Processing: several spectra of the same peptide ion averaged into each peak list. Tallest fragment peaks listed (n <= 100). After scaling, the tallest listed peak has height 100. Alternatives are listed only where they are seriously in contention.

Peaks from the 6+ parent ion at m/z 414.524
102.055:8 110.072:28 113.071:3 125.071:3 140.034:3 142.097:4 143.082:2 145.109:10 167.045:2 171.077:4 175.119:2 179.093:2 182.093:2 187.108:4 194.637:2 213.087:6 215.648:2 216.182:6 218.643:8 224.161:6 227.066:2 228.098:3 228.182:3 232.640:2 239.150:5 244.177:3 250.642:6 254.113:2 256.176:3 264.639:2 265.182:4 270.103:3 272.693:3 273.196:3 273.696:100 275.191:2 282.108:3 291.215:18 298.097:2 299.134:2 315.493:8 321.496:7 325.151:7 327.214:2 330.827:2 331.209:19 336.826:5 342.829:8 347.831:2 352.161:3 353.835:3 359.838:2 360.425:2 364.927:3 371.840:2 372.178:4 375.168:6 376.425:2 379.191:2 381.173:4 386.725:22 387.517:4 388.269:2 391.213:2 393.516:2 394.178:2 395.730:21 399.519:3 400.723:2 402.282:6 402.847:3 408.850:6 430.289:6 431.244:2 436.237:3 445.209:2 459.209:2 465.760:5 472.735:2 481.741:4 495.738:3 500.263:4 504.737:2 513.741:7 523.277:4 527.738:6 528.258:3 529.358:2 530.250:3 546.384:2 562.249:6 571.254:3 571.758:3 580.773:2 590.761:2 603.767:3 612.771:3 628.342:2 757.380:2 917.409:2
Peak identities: 291.215 [y1 +K(+144.10)] | 224.161 [y2^2 +R] | 546.384 [y3 +V] | 273.696 [y3^2] | 331.209 [y4^2 +D] | 395.730 [y5^2 +E] | 244.177 [b1 +(+144.10)-V] | 391.213 [b2 +M(+15.99)] | 264.639 [b3^2 +H] | 757.380 [b5 +TQ] | 379.191 [b5^2] | 917.409 [b6 +C(+57.02)] | 459.209 [b6^2] | 527.738 [b7^2 +H] | 352.161 [b7^3] | 571.254 [b8^2 +S] | 381.173 [b8^3] | 430.289 [y2-NH3] | 215.648 [y2-NH3^2] | 529.358 [y3-NH3] | 265.182 [y3-NH3^2] | 386.725 [y5-H2O^2] | 465.760 [y7-H3PO4^2] | 523.277 [y8-H3PO4^2] | 327.214 [b2-CH4SO] | 562.249 [b8-H2O^2] | 612.771 [b9-H2O^2] | 216.182 [a1] | 213.087 [PD internal] | 228.182 [VR-CO internal] | 256.176 [VR internal] | 270.103 [C(+57.02)H-CO internal] | 298.097 [C(+57.02)H internal] | 102.055 [E immonium] | 110.072 [H immonium] | 145.109 [whole tag] | 571.758 [b8^2 iso1]
Match: (+144.10)-VM(+15.99)HTQC(+57.02)HSTPDS(+79.97)AEDVRK(+144.10) (confidence 0.65); alternatively (+144.10)-VM(+15.99)HTQC(+57.02)HS(+79.97)TPDSAEDVRK(+144.10) (confidence 0.20); alternatively (+144.10)-VM(+15.99)HTQC(+57.02)HST(+79.97)PDSAEDVRK(+144.10) (confidence 0.15)
Localization is not certain.

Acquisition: Sample from Mus musculus. Fragmentation technique: HCD.